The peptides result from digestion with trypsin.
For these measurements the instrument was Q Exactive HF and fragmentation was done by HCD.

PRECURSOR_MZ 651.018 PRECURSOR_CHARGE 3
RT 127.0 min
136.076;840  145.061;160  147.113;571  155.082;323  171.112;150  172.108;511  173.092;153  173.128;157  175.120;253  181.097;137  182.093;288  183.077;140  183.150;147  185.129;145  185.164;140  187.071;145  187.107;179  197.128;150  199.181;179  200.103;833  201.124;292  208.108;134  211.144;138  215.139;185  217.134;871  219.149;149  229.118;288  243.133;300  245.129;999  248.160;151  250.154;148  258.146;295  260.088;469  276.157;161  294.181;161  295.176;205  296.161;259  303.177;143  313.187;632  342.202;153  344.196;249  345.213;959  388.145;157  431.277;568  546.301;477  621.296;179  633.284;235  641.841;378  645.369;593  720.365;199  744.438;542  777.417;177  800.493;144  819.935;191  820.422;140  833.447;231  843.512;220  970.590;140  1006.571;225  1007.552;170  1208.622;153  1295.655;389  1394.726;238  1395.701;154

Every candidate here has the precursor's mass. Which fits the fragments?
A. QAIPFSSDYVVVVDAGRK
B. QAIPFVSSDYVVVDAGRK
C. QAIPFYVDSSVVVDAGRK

B - QAIPFVSSDYVVVDAGRK. In terms of matched b and y ions, the counts are 10 for A, 13 for B and 11 for C.

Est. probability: 0.99
Annotation: 147.11 [y1+ +K], 431.28 [y4+ +AGR], 546.30 [y5+ +D], 645.37 [y6+ +V], 744.44 [y7+ +V], 843.51 [y8+ +V], 1006.57 [y9+ +Y], 1208.62 [y11+ +SD], 1295.66 [y12+ +S], 1394.73 [y13+ +V], 819.94 [y15++ +PF], 200.10 [b2+ +QA], 313.19 [b3+ +I], 182.09 [b2-H2O+], 183.08 [b2-NH3+], 295.18 [b3-H2O+], 296.16 [b3-NH3+], 172.11 [a2+], 183.15 [int IP-CO], 185.13 [int AI], 187.07 [int DA], 187.11 [int VS], 211.14 [int IP], 217.13 [int PF-CO], 245.13 [int PF], 344.20 [int PFV], 633.28 [int PFVSSD], 136.08 [Imm-Y]